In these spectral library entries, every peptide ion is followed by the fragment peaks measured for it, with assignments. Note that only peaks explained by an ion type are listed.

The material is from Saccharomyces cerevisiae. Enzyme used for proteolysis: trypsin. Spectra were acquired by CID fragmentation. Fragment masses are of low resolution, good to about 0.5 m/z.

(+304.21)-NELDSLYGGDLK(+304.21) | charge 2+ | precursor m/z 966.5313
-----
• (391.0,12) (a1)
• (419.1,12) (b1)
• (564.2,24) (y2)
• (661.3,25) (b3)
• (776.2,100) (b4)
• (777.0,32) (b4 iso1)
• (793.3,30) (y5)
• (845.3,14) (b5-H2O)
• (956.5,15) (y6)
• (1139.7,19) (b7)
• (1156.6,74) (y8)
• (1157.5,59) (y8 iso1)
• (1368.6,32) (b10)
-----
Estimated confidence: very strong

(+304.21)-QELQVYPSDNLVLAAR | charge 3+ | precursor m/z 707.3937
-----
• (246.0,3) (y2)
• (317.1,7) (y3)
• (338.3,10) (b3²⁺)
• (402.2,27) (b4²⁺)
• (430.2,9) (y4)
• (451.8,94) (b5²⁺)
• (519.3,7) (y10-H2O²⁺)
• (528.5,88) (y10²⁺)
• (533.3,94) (b6²⁺)
• (562.3,8) (b2)
• (563.2,3) (b2 iso1)
• (609.7,26) (y11²⁺)
• (675.3,8) (b3)
• (723.5,2) (y13²⁺)
• (796.4,13) (b11²⁺)
• (803.3,17) (b4)
• (804.4,5) (b4 iso1)
• (845.9,17) (b12²⁺)
• (902.6,61) (b13²⁺ or b5)
• (938.2,17) (b14²⁺)
• (958.6,5) (y9)
• (959.8,2) (y9 iso1)
• (973.9,18) (b15²⁺)
• (1055.5,100) (y10)
• (1056.6,63) (y10 iso1)
• (1065.6,30) (b6)
• (1066.6,10) (b6 iso1)
• (1218.5,13) (y11)
• (1219.7,12) (y11 iso1)
• (1317.7,3) (y12)
• (1318.6,2) (y12 iso1)
-----
Estimated confidence: very strong